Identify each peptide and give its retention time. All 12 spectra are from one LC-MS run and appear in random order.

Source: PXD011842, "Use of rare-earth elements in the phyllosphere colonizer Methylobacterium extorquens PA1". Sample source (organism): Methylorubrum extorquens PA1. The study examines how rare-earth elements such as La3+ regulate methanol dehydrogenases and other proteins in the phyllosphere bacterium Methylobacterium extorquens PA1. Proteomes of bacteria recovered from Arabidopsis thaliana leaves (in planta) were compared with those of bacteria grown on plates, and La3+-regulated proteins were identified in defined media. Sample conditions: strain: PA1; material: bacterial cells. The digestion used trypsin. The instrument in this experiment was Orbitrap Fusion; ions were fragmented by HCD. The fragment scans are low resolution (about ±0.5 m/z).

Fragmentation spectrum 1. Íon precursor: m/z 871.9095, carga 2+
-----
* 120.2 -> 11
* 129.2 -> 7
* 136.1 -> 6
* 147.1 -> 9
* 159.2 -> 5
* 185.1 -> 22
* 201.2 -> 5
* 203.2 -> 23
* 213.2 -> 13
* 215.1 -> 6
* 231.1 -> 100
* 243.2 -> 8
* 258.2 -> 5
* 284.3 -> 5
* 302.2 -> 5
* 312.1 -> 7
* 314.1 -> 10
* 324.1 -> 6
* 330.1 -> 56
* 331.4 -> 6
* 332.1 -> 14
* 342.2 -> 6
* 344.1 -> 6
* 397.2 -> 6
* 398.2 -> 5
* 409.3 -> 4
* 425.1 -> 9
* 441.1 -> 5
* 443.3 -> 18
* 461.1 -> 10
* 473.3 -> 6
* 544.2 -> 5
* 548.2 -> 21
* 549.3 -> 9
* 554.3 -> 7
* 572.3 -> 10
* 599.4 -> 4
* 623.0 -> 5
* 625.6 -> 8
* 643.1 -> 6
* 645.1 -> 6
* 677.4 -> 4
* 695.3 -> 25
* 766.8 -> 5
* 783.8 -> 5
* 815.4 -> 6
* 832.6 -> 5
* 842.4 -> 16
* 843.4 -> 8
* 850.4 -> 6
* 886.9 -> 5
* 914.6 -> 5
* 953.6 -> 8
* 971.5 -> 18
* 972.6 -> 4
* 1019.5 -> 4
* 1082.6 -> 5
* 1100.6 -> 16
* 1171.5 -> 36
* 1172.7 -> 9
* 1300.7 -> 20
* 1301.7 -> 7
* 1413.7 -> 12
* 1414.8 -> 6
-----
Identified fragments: 147.1: y(1) | 332.1: y(3) | 461.1: y(4) | 548.2: y(5) | 695.3: y(6) | 842.4: y(7) | 971.5: y(8) | 1100.6: y(9) | 1171.5: y(10) | 1300.7: y(11) | 1413.7: y(12) | 231.1: b(2) | 330.1: b(3) | 443.3: b(4) | 572.3: b(5) | 258.2: y(2)-NH3 | 314.1: y(3)-H2O | 677.4: y(6)-H2O | 213.2: b(2)-H2O | 312.1: b(3)-H2O | 554.3: b(5)-H2O | 203.2: a(2) | 302.2: a(3) | 544.2: a(5) | 120.2: imm(F) | 549.3: y(5) 13C | 843.4: y(7) 13C | 972.6: y(8) 13C | 1172.7: y(10) 13C | 1301.7: y(11) 13C | 1414.8: y(12) 13C
Assignment: TEVLEAEEFFSEGQK 99%
tR = 74.5 min

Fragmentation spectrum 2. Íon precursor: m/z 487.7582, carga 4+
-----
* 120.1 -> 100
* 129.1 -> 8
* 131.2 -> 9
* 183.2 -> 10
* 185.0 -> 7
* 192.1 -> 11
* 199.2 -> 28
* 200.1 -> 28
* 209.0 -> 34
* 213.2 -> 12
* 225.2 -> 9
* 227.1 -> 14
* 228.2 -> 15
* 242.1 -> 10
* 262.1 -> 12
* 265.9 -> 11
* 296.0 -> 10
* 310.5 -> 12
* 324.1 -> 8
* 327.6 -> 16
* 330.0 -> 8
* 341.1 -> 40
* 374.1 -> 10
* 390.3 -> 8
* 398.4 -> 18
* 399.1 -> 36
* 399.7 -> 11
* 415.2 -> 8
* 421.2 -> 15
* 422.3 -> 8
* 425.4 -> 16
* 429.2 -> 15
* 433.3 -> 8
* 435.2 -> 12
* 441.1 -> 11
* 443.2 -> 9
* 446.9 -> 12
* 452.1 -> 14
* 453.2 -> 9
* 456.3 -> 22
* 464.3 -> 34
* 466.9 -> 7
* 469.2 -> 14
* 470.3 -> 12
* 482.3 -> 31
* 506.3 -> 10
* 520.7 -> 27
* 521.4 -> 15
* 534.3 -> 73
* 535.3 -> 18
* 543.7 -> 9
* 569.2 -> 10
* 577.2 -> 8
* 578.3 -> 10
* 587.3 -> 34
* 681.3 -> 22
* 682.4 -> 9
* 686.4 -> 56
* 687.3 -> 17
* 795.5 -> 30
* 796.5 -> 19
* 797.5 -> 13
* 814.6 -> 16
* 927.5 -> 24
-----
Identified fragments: 341.1: y(3) | 456.3: y(4) | 587.3: y(5) | 686.4: y(6) | 927.5: y(8) | 464.3: y(8)^2 | 577.2: y(10)^2 | 421.2: b(4) | 534.3: b(5) | 681.3: b(6) | 795.5: b(7) | 398.4: b(7)^2 | 129.1: y(1)-H2O | 120.1: imm(F) | 535.3: b(5) 13C | 682.4: b(6) 13C | 687.3: y(6) 13C | 796.5: b(7) 13C
Assignment: AHPDLFNILLQVMDHGK 99%
tR = 97.7 min

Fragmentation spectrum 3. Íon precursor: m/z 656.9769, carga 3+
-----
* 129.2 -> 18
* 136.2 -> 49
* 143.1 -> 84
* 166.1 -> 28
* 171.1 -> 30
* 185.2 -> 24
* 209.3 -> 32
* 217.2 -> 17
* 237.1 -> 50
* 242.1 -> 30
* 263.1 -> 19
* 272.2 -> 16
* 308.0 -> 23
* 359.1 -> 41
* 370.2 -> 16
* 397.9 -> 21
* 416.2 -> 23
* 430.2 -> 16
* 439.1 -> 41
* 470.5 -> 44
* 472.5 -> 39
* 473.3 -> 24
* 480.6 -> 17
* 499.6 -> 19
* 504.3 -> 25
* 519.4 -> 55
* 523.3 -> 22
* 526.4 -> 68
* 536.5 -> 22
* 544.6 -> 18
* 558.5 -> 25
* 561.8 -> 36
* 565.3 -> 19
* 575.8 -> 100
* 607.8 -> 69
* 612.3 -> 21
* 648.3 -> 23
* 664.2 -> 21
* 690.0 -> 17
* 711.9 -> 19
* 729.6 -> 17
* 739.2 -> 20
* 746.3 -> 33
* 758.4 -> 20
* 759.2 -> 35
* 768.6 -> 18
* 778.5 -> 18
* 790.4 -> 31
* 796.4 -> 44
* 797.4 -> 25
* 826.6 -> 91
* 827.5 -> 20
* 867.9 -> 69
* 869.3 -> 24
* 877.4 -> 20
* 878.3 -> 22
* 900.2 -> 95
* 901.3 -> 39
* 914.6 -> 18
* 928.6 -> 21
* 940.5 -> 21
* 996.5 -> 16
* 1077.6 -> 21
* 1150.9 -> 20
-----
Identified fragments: 739.2: y(6) | 370.2: y(6)^2 | 796.4: y(7) | 996.5: y(9) | 690.0: y(12)^2 | 746.3: y(13)^2 | 826.6: y(14)^2 | 900.2: y(15)^2 | 171.1: b(2) | 439.1: b(7)^2 | 664.2: b(12)^2 | 129.2: y(1)-H2O | 940.5: y(16)-H2O^2 | 143.1: a(2) | 797.4: y(7) 13C
Assignment: AVM(+15.99)C(+57.02)LREPSLGPC(+57.02)FGMK 99%
tR = 57.1 min

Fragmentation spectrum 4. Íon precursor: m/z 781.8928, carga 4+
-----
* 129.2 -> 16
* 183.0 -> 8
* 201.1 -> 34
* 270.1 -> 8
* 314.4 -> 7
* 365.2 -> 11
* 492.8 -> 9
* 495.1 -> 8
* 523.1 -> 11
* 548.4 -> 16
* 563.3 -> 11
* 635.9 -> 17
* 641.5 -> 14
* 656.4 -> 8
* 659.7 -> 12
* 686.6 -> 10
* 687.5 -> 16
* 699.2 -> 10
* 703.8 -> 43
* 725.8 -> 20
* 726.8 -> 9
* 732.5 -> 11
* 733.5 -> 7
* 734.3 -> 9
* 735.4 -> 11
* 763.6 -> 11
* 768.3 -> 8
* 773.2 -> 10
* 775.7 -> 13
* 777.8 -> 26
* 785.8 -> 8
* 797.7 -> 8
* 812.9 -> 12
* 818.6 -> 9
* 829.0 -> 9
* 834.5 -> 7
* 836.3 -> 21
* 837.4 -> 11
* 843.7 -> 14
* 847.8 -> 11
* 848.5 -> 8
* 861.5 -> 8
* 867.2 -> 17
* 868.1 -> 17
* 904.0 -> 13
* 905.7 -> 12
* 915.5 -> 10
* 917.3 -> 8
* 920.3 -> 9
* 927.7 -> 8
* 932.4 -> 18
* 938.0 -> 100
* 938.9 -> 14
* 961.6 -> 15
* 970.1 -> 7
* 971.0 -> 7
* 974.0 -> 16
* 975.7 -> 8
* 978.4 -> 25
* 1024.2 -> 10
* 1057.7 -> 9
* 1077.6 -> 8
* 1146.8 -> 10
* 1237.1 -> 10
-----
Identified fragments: 365.2: y(3) | 523.1: y(5) | 735.4: y(7) | 836.3: y(8) | 978.4: y(10) | 725.8: y(14)^2 | 847.8: y(17)^2 | 904.0: y(18)^2 | 961.6: y(19)^2 | 641.5: y(19)^3 | 1146.8: y(22)^2 | 867.2: y(25)^3 | 905.7: y(26)^3 | 938.0: y(27)^3 | 975.7: y(28)^3 | 201.1: b(2) | 734.3: b(7) | 659.7: b(12)^2 | 868.1: b(25)^3 | 829.0: b(16)-H2O^2 | 837.4: y(8) 13C
Assignment: EALPDAHVEIKDLAGDGDHYAATVISAAFK 99%
tR = 85.4 min

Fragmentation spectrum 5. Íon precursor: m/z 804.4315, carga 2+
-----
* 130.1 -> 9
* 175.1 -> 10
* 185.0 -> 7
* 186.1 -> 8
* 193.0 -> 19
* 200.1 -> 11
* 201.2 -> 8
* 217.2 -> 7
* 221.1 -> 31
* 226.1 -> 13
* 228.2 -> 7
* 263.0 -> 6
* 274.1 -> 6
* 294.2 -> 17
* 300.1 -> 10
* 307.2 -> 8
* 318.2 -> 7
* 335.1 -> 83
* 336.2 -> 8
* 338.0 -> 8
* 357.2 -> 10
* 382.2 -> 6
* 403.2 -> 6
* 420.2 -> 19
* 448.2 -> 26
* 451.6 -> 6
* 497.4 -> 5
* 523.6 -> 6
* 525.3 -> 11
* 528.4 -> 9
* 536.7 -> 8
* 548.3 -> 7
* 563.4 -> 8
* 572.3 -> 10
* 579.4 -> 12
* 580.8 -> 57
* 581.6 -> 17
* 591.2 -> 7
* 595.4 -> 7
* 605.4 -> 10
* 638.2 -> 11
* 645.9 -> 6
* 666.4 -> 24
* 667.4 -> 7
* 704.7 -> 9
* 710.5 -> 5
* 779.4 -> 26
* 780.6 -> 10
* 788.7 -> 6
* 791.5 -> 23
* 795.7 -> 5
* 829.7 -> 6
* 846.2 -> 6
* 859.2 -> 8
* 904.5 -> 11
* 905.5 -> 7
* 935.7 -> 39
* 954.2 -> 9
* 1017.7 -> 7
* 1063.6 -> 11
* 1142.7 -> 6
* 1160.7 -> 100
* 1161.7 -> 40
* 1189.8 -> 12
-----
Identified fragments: 175.1: y(1) | 579.4: y(4) | 666.4: y(5) | 779.4: y(6) | 935.7: y(8) | 1063.6: y(9) | 1160.7: y(10) | 580.8: y(10)^2 | 221.1: b(2) | 335.1: b(3) | 448.2: b(4) | 1142.7: y(10)-H2O | 318.2: b(3)-NH3 | 528.4: b(5)-NH3 | 193.0: a(2) | 307.2: a(3) | 420.2: a(4) | 667.4: y(5) 13C | 780.6: y(6) 13C | 1161.7: y(10) 13C
Assignment: GYNLPQGVISQLYR 99%
tR = 77.5 min

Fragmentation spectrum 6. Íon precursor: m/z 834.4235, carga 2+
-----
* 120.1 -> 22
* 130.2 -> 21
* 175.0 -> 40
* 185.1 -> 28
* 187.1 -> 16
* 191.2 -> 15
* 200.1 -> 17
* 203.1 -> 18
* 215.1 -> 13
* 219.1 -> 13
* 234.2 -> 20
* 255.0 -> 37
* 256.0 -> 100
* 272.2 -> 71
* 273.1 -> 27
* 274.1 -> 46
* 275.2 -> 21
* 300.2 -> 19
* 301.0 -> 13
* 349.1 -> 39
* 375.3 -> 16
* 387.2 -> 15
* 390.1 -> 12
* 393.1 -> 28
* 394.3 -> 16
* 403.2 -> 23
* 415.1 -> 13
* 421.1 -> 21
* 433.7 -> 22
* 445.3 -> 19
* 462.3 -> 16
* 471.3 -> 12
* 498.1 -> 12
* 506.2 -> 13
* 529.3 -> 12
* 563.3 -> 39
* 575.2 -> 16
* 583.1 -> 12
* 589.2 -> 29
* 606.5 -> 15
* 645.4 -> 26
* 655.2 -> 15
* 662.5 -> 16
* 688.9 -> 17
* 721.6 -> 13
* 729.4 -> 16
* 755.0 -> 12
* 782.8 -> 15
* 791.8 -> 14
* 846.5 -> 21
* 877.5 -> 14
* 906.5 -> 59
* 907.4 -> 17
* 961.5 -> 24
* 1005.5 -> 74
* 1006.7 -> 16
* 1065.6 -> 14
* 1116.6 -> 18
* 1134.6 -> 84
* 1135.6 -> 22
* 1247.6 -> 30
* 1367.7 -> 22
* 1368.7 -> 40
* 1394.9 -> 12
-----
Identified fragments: 234.2: y(2) | 349.1: y(3) | 462.3: y(4) | 563.3: y(5) | 906.5: y(8) | 1005.5: y(9) | 1134.6: y(10) | 1247.6: y(11) | 203.1: b(2) | 274.1: b(3) | 421.1: b(4) | 877.5: b(8) | 185.1: b(2)-H2O | 403.2: b(4)-H2O | 175.0: a(2) | 393.1: a(4) | 506.2: a(5) | 645.4: y(6)-NH3 or b(6)-H2O | 120.1: imm(F) | 907.4: y(8) 13C | 1006.7: y(9) 13C | 1135.6: y(10) 13C
Assignment: TTAFLEVDEVTLDSK 99%
tR = 74.7 min

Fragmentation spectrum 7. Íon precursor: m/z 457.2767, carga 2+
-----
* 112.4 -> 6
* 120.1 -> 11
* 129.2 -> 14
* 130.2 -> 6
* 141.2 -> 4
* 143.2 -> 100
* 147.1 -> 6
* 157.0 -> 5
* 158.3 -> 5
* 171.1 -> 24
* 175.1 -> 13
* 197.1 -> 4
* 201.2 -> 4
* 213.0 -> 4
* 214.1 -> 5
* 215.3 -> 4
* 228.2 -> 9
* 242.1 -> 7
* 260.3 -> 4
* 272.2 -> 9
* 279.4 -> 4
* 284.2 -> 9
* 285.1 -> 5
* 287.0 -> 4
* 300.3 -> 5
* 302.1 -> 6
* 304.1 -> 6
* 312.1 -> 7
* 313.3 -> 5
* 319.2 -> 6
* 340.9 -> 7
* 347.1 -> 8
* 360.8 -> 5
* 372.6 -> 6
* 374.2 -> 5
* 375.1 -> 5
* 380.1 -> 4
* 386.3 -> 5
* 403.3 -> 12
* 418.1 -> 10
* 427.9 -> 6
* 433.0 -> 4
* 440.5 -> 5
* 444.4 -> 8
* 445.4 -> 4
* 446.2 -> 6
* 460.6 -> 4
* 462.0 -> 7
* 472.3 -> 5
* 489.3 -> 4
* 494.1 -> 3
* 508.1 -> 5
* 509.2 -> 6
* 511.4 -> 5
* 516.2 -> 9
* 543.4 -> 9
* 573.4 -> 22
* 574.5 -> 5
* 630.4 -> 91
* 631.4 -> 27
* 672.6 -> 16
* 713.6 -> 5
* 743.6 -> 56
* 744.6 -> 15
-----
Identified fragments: 175.1: y(1) | 304.1: y(2) | 403.3: y(3) | 516.2: y(4) | 573.4: y(5) | 630.4: y(6) | 743.6: y(7) | 171.1: b(2) | 284.2: b(3) | 511.4: b(6) | 143.2: a(2) | 574.5: y(5) 13C | 631.4: y(6) 13C | 744.6: y(7) 13C
Assignment: GIIGGLVER 99%
tR = 50.1 min

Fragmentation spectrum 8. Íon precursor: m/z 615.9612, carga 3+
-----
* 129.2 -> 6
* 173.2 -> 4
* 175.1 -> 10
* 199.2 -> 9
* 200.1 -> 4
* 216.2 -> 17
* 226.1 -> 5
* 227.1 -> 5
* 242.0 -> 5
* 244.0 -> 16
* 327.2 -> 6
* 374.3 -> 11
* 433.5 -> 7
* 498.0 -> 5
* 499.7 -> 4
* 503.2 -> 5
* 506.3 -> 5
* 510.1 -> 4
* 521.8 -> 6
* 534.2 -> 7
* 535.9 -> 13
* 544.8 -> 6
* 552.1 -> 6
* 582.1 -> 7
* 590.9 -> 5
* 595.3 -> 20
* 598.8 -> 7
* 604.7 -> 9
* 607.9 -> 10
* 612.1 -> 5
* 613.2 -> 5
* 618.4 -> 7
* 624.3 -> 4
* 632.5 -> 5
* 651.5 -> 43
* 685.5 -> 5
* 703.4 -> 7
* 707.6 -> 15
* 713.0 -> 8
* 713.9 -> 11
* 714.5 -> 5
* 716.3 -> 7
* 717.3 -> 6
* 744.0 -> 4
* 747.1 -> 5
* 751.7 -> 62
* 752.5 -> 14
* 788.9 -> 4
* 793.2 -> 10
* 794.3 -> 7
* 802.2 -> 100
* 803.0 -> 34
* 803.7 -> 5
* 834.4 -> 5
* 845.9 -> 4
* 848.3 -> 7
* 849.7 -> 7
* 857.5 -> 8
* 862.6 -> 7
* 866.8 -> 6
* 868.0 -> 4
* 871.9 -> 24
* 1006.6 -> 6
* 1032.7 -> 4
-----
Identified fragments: 175.1: y(1) | 374.3: y(3) | 503.2: y(4) | 632.5: y(5) | 703.4: y(6) | 1032.7: y(11) | 595.3: y(12)^2 | 651.5: y(13)^2 | 751.7: y(15)^2 | 802.2: y(16)^2 | 244.0: b(2) | 607.9: b(13)^2 | 857.5: y(17)-H2O^2 | 226.1: b(2)-H2O | 227.1: b(2)-NH3 | 327.2: b(3)-H2O | 216.2: a(2) | 793.2: y(16)-H2O^2 or y(16)-NH3^2
Assignment: NETAELRGGAGSAEEQAR 99%
tR = 22.6 min

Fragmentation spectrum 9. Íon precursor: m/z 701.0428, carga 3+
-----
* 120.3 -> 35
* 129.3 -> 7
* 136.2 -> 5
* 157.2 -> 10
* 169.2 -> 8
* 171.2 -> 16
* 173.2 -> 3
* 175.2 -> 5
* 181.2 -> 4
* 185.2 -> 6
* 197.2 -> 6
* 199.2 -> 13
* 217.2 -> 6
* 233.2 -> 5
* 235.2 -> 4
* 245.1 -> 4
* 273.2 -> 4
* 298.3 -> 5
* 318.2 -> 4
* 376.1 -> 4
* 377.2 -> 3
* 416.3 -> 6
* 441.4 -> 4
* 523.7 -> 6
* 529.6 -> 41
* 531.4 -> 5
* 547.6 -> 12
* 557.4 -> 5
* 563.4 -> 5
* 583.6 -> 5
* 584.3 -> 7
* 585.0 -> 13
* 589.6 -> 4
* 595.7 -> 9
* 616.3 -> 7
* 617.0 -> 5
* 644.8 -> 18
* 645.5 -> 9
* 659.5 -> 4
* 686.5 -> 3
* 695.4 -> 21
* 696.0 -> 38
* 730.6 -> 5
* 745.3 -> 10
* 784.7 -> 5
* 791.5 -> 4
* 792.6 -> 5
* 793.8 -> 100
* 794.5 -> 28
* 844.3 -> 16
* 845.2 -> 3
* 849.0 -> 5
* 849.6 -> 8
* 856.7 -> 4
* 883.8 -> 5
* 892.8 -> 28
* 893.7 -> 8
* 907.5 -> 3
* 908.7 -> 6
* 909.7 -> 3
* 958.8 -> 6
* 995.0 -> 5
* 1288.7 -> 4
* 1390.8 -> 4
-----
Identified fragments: 175.2: y(1) | 416.3: y(3) | 531.4: y(4) | 659.5: y(5) | 730.6: y(6) | 616.3: y(11)^2 | 1288.7: y(12) | 644.8: y(12)^2 | 745.3: y(14)^2 | 793.8: y(15)^2 | 529.6: y(15)^3 | 844.3: y(16)^2 | 892.8: y(17)^2 | 595.7: y(17)^3 | 171.2: b(2) | 318.2: b(3) | 907.5: b(18)^2 | 157.2: y(1)-H2O | 120.3: imm(F)
Assignment: IGFPTPVTGPFGAEAKDQIR 99%
tR = 69.2 min

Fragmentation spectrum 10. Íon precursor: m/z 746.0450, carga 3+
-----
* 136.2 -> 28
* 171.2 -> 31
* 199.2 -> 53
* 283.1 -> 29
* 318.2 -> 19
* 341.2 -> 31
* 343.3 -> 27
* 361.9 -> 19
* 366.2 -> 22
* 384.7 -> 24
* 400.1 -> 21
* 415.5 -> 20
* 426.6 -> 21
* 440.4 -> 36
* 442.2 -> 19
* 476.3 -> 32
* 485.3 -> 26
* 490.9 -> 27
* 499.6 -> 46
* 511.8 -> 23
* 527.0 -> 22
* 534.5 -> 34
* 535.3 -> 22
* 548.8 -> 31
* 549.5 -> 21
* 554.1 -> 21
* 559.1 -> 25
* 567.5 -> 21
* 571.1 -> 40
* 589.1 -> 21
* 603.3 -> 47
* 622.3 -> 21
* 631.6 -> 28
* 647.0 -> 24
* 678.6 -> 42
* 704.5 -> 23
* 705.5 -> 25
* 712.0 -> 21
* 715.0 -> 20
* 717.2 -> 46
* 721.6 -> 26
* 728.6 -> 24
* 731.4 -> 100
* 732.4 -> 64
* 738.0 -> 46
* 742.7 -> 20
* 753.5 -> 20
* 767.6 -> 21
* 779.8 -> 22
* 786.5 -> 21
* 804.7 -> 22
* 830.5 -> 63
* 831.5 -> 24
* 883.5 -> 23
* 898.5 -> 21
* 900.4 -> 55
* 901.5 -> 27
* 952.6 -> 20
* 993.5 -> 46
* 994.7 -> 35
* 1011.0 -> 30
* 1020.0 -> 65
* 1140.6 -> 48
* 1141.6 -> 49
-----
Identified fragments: 440.4: y(4) | 603.3: y(5) | 731.4: y(6) | 830.5: y(7) | 993.5: y(8) | 1140.6: y(9) | 571.1: y(9)^2 | 199.2: b(2) | 786.5: b(7) | 900.4: b(8) | 499.6: b(9)^2 | 548.8: b(10)^2 | 622.3: b(11)^2 | 753.5: b(13)^2 | 883.5: b(8)-NH3 | 171.2: a(2) | 366.2: y(3)-NH3 or y(6)^2 | 136.2: imm(Y) | 831.5: y(7) 13C | 901.5: b(8) 13C
Assignment: VVEQSKDNPVFYVQYGHAR 99%
tR = 43.1 min

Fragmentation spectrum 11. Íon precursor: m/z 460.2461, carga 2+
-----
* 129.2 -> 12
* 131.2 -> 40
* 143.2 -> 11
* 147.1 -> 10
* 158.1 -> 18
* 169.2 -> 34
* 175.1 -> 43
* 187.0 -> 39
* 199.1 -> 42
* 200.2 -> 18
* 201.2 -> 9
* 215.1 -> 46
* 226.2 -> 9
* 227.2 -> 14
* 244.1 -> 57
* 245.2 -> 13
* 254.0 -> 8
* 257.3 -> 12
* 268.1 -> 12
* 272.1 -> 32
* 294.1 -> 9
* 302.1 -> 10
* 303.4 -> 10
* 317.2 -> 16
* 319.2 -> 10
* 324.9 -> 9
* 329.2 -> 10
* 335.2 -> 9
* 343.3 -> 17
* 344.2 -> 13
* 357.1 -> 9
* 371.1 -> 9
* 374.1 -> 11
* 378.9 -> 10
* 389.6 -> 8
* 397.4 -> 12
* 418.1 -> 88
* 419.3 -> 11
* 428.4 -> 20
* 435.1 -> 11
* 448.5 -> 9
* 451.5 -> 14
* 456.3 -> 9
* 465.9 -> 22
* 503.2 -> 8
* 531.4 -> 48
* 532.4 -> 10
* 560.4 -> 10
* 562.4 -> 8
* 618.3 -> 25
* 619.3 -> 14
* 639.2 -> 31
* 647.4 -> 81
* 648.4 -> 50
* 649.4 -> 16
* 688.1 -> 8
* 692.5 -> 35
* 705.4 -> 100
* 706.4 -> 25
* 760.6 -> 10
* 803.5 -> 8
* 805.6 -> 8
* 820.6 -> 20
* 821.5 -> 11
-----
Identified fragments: 175.1: y(1) | 317.2: y(3) | 418.1: y(4) | 531.4: y(5) | 618.3: y(6) | 705.4: y(7) | 215.1: b(2) | 302.1: b(3) | 158.1: y(1)-NH3 | 803.5: y(8)-NH3 | 371.1: b(4)-H2O | 187.0: a(2) | 451.5: p-H2O^2 | 419.3: y(4) 13C | 532.4: y(5) 13C | 706.4: y(7) 13C
Assignment: VDSSITAAR 99%
tR = 20.0 min

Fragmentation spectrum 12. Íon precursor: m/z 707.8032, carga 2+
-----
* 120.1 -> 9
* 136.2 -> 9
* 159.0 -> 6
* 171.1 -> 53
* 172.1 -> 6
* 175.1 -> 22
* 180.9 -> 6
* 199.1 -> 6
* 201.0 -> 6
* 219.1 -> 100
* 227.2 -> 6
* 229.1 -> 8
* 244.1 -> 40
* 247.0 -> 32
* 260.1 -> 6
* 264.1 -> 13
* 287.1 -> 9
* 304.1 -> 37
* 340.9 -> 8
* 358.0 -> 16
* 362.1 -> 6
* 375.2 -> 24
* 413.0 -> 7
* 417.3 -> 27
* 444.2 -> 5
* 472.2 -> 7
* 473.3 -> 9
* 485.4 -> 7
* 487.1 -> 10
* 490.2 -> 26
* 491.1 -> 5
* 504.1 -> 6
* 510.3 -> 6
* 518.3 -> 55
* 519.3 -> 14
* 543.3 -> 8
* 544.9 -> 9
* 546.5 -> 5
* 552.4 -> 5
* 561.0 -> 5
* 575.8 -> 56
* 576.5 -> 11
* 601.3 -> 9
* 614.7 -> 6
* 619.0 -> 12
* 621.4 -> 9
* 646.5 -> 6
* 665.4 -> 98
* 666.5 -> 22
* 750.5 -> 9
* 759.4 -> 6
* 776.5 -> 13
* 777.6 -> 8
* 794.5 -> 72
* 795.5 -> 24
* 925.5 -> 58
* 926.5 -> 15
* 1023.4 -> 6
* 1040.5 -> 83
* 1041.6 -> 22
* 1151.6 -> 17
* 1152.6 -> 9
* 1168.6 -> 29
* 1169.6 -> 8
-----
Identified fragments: 175.1: y(1) | 304.1: y(2) | 417.3: y(3) | 518.3: y(4) | 665.4: y(5) | 794.5: y(6) | 925.5: y(7) | 1040.5: y(8) | 1168.6: y(9) | 247.0: b(2) | 375.2: b(3) | 490.2: b(4) | 287.1: y(2)-NH3 | 776.5: y(6)-H2O | 1023.4: y(8)-NH3 | 1151.6: y(9)-NH3 | 575.8: y(9)-H2O^2 | 229.1: b(2)-H2O | 358.0: b(3)-NH3 | 472.2: b(4)-H2O | 473.3: b(4)-NH3 | 219.1: a(2) | 120.1: imm(F) | 491.1: b(4) 13C | 519.3: y(4) 13C | 666.5: y(5) 13C | 777.6: y(6)-H2O 13C | 795.5: y(6) 13C | 926.5: y(7) 13C | 1041.6: y(8) 13C | 1152.6: y(9)-NH3 13C | 1169.6: y(9) 13C
Assignment: DMQDMEFTIER 99%
tR = 69.8 min